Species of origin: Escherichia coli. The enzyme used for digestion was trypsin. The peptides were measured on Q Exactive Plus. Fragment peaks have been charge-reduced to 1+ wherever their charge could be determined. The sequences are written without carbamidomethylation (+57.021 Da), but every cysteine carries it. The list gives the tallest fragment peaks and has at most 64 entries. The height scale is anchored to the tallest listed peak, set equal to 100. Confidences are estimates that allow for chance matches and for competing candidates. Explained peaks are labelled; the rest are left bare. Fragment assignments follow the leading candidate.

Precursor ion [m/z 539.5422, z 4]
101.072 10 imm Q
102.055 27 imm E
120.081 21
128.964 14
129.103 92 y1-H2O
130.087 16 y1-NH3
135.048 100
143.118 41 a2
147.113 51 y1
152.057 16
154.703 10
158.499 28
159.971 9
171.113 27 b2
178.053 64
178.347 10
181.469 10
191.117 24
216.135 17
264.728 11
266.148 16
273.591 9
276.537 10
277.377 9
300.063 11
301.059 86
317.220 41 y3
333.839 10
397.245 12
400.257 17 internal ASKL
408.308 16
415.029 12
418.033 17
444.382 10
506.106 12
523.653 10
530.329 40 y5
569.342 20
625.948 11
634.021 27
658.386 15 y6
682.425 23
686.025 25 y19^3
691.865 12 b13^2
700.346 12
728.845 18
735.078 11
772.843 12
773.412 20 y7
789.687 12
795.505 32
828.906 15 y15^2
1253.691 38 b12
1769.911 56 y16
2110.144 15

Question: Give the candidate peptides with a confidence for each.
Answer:
1) VASKLADLRGQNEDQNVGIK	secure

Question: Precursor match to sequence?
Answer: The error is +0.2 ppm, given a calculated m/z of 539.5421.

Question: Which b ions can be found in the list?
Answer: b2, b12 and b13.